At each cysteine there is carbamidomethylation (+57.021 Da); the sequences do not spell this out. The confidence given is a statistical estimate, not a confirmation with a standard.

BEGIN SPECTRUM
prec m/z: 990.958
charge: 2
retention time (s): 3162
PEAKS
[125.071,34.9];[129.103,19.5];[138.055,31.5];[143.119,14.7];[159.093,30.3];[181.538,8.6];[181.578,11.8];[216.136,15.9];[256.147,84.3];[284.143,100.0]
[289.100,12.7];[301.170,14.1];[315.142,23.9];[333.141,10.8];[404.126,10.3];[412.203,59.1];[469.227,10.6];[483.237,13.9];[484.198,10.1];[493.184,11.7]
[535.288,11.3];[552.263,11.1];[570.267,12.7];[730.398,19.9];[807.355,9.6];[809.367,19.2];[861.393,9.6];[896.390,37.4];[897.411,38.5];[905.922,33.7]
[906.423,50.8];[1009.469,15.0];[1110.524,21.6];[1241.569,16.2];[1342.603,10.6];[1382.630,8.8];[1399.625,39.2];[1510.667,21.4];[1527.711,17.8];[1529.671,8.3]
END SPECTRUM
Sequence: AVPWQGTMTLSKSTCQDA
Match confidence: 90%
Modified residues: only the fixed ones
Intensity explained: 51%
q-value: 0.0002
Source protein: Cystatin-C (CST3, P01034)
Measured neutral mass: 1979.901 Da
Peaks accounted for:
333.14,y3
493.18,y4
809.37,y7
896.39,y8
1009.47,y9
1110.52,y10
1241.57,y11
1342.60,y12
1399.63,y13
1527.71,y14
905.92,y16 2+
1382.63,y13-NH3
1510.67,y14-NH3
897.41,y16-NH3 2+
143.12,a2
404.13,int. CQD
412.20,int. PWQ
469.23,int. PWQG
159.09,imm(W)
906.42,y16 2+ iso1

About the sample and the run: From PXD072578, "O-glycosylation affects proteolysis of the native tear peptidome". Taxonomy: Homo sapiens. Enzyme field: none; sample not digested. Acquisition: HCD on Orbitrap Eclipse.